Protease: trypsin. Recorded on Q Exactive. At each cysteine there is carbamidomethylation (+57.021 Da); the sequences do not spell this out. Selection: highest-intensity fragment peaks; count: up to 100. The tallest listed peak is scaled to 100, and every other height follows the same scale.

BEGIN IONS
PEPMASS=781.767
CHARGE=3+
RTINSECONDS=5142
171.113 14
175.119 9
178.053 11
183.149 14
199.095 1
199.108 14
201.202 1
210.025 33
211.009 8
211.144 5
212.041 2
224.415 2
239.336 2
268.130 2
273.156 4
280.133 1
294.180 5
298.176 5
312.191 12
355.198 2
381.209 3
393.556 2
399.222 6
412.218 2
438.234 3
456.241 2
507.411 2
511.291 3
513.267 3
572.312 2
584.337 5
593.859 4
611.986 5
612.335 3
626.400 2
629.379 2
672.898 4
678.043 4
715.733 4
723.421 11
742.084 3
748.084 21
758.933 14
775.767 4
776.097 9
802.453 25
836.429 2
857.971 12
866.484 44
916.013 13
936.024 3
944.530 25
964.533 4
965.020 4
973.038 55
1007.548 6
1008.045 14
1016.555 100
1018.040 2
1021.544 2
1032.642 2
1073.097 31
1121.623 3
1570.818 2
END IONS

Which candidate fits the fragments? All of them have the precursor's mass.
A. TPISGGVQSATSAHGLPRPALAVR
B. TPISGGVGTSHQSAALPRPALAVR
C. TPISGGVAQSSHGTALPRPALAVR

TPISGGVQSATSAHGLPRPALAVR, listed as A. The number of matched b and y ions is 21 for A, 15 for B and 16 for C.

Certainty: high, 99%
Peaks accounted for: a2 (171.11), y1 (175.12), int PI-CO (183.15), b2 (199.11), int PI (211.14), b3-H2O (294.18), int PIS (298.18), b3 (312.19), int PISG (355.20), b4-H2O (381.21), b4 (399.22), int PISGG (412.22), b5-H2O (438.23), b5 (456.24), b6 (513.27), a7 (584.34), y11++ (593.86), b7 (612.34), y6 (626.40), y12++ (629.38), y13++ (672.90), y21+++ (678.04), y22+++ (715.73), y14++ (723.42), y23+++ (748.08), y15++ (758.93), p-H2O+++ (775.77), p-NH3+++ (776.10), y16++ (802.45), y17-NH3++ (857.97), y17++ (866.48), y18++ (916.01), y19-NH3++ (936.02), y19++ (944.53), y20-NH3++ (964.53), y20++ (973.04), y21-H2O++ (1007.55), y21-NH3++ (1008.05), y21++ (1016.56), y22++ (1073.10), y23++ (1121.62)